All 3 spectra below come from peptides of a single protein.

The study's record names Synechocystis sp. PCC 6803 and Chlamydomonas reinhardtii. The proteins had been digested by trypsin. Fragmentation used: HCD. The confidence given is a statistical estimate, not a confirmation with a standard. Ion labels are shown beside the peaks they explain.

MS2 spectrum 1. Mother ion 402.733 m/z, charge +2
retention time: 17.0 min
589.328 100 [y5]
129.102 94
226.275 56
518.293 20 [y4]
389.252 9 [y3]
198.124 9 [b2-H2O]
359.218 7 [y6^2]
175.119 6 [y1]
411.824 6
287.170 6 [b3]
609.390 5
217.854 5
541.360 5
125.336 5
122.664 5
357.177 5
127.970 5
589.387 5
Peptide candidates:
1. SKAETIR, probability 98%

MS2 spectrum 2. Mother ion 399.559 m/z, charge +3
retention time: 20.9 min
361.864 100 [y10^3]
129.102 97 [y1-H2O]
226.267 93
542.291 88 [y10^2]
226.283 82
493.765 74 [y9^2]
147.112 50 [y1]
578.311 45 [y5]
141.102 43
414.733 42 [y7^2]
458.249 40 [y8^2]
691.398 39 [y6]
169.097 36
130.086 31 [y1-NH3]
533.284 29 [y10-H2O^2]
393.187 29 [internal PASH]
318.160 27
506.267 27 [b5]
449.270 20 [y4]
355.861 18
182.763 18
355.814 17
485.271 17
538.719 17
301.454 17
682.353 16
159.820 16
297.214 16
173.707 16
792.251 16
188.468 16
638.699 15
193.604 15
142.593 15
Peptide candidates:
1. LPASHLESSKK, probability 99%

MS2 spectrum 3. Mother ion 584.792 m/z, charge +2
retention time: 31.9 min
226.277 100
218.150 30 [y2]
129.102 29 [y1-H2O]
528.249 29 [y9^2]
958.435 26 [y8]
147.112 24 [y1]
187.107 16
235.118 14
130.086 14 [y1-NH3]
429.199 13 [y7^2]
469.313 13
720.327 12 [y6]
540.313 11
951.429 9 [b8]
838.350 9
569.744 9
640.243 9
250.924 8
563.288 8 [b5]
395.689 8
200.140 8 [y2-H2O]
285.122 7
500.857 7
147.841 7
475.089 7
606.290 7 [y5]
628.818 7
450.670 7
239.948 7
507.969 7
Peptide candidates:
1. LPTHNWSDAK, probability 99%

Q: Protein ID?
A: Glutamyl-tRNA reductase (HemA, Q9FPR7, Chlamydomonas reinhardtii).

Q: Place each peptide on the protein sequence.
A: LPASHLESSKK (51-61), LPTHNWSDAK (256-265), SKAETIR (436-442).

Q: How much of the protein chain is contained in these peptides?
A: 28 of 522 residues, which is 5%.